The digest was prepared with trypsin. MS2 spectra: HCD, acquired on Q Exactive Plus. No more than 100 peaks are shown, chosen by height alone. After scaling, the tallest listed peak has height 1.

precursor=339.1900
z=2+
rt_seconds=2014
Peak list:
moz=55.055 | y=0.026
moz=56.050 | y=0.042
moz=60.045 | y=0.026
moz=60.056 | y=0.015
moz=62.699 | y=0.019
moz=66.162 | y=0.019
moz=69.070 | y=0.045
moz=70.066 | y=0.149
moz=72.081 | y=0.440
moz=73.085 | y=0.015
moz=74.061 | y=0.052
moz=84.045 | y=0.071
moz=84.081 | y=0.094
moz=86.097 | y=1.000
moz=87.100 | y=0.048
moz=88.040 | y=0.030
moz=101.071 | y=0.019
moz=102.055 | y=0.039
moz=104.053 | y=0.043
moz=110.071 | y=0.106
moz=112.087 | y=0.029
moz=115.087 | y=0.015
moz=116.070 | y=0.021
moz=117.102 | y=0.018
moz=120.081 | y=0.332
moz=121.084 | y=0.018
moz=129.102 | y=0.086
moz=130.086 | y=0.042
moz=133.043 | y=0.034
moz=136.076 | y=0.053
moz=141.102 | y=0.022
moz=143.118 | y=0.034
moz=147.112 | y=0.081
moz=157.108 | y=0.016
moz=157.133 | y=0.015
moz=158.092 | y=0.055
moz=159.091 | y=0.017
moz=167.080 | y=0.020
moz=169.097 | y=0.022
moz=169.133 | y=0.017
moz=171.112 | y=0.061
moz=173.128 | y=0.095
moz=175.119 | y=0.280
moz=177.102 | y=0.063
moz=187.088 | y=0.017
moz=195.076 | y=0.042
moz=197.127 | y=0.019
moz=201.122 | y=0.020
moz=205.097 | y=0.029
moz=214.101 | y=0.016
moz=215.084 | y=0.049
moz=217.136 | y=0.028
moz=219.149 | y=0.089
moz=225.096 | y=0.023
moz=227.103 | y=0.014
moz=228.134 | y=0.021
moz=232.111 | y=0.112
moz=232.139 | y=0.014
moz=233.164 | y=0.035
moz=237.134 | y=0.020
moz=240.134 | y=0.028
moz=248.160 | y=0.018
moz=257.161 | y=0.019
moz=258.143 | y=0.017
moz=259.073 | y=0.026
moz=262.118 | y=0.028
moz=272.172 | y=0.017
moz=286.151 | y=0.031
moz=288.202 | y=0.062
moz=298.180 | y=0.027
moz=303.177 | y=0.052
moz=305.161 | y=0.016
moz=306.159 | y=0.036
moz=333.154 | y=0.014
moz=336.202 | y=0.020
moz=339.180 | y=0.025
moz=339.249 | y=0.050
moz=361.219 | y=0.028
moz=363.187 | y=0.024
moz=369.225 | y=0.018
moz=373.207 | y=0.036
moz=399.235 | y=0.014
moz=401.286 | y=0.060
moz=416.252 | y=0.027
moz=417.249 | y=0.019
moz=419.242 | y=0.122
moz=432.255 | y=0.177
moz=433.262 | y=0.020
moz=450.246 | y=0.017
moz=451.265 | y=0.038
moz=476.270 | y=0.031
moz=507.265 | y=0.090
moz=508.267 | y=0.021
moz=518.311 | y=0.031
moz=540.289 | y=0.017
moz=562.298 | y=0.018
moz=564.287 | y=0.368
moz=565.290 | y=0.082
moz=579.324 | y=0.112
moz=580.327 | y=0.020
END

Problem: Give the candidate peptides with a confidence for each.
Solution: IGGFAGR (0.99)

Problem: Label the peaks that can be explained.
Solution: 86.097 (L/I immonium) | 87.100 (L/I immonium isotope) | 112.087 (R-NH3 immonium) | 120.081 (F immonium) | 121.084 (F immonium isotope) | 143.118 (a2) | 157.108 (y1-H2O) | 158.092 (y1-NH3) | 171.112 (b2) | 175.119 (y1) | 228.134 (b3) | 232.139 (y2) | 262.118 (int GGF) | 286.151 (y3-NH3) | 303.177 (y3) | 333.154 (int GGFA) | 450.246 (y4) | 507.265 (y5) | 508.267 (y5 isotope) | 564.287 (y6) | 565.290 (y6 isotope)

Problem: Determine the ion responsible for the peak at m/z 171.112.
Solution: The peak at m/z 171.112 is assigned to b2, which represents the first 2 residues (IG), charge 1+.

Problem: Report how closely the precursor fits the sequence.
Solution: Referenced to the computed m/z of 339.1901, the error is -0.3 ppm.

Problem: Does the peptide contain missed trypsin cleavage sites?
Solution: No, none.

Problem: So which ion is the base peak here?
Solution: Ion: L/I immonium. m/z: 86.097. Corresponds to the immonium ion of leucine or isoleucine.